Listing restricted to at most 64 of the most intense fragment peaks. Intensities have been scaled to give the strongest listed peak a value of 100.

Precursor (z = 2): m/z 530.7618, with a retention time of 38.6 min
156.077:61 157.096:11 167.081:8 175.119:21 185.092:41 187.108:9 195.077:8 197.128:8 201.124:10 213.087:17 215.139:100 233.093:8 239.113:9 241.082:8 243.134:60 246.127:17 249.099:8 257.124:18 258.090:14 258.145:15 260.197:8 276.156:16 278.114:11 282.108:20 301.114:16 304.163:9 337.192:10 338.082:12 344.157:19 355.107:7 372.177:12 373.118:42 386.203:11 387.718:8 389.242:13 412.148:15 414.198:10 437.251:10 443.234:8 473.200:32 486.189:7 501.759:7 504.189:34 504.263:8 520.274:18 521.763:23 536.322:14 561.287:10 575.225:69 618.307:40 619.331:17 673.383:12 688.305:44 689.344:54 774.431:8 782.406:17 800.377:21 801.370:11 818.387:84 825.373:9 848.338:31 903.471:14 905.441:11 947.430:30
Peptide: LEEAGGDIEK - very strong, 99%
PTMs: none
Molecular formula: C44H73N11O19
Theoretical neutral mass: 1059.5084 Da
Matched intensity: 37%
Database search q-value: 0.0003
From protein: Elongation factor Ts (tsf, O66930)
Residues: 28-37
Observed mass: 1059.509 Da
Cleavage: one end was not made by the enzyme
Annotation:
ion	m/z
a2	215.139
y8	818.387
b2	243.134
y7	689.344
y6	618.307
y9	947.430
y8-18	800.377
y2	276.156
internal AGGD	301.114
y2-18	258.145
y3	389.242
b3	372.177
y8-17	801.370
y5	561.287
y4	504.263

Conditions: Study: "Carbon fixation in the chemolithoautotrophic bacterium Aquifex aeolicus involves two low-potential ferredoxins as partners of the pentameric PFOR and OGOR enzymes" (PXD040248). Organism(s): Aquifex aeolicus. Sample conditions: strain: VF5; material: cells; medium: SME mineral medium with thiosulfate under H2/CO2; time: late exponential phase; extract: total protein extract (5% SDS), S-Trap digestion. Protease: trypsin. These are HCD spectra acquired on Q Exactive.